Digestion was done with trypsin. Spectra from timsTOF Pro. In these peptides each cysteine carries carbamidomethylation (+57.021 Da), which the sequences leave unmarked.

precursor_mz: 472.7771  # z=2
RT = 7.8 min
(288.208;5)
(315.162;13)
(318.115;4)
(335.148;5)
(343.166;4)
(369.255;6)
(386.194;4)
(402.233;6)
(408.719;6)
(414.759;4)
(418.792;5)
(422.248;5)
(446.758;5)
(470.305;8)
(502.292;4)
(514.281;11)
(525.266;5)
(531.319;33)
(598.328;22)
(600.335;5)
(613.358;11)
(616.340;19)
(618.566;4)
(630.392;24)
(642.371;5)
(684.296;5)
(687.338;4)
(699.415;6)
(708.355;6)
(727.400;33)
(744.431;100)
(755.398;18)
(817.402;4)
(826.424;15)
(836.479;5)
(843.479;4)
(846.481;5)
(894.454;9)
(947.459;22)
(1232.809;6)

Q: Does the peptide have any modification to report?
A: No reportable modification.

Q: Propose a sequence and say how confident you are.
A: TVNVEVRK 98%

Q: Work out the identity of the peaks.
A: 315.162 [b(3)], 422.248 [y(7) 2+], 525.266 [b(5)-H2O], 531.319 [y(4)], 613.358 [y(5)-NH3], 630.392 [y(5)], 727.400 [y(6)-NH3], 744.431 [y(6)], 843.479 [y(7)]